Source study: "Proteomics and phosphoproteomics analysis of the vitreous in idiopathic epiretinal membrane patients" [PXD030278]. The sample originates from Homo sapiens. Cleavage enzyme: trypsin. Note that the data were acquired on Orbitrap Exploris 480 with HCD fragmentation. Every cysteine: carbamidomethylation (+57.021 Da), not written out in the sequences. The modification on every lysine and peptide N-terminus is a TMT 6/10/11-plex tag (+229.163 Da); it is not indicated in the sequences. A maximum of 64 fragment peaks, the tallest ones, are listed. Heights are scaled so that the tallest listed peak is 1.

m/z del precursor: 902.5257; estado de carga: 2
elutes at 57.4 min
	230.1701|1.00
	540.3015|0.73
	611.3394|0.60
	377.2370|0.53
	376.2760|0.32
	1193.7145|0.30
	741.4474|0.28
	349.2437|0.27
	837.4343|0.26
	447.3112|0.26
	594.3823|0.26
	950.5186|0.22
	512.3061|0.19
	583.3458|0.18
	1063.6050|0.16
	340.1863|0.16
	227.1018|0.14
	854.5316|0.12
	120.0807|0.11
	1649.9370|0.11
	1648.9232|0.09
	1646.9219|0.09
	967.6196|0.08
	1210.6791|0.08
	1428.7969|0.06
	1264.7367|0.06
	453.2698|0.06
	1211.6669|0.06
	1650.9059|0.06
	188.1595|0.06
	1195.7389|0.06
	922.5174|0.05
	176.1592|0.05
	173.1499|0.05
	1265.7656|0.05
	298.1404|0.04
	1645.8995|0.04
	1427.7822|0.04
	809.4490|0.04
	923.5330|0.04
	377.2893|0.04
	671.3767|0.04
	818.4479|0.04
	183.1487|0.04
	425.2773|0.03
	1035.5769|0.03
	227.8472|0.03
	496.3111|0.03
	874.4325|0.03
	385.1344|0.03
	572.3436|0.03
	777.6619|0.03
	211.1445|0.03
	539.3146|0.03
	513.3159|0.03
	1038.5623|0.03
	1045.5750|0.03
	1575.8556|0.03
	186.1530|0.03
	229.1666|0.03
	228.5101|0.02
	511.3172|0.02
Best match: FYAPELLFFAK (secure)
Modified residues: only the fixed ones; Bonds covered: 9 of 10; From protein: Albumin (ALB, P02768); Precursor neutral mass: 1803.037 Da; Specificity: one end was not made by the enzyme; Residues whose order the peaks leave open: P4-E5
Explained peaks:
- 120.0807: immonium F
- 227.1018: int PE
- 230.1701: intact tag
- 298.1404: int APE
- 340.1863: int PEL
- 349.2437: a1
- 376.2760: y1
- 377.2370: b1
- 447.3112: y2
- 453.2698: int PELL
- 512.3061: a2
- 540.3015: b2
- 583.3458: a3
- 594.3823: y3
- 611.3394: b3
- 741.4474: y4
- 837.4343: b5
- 854.5316: y5
- 922.5174: a6
- 950.5186: b6
- 967.6196: y6
- 1063.6050: b7
- 1193.7145: y8
- 1210.6791: b8
- 1264.7367: y9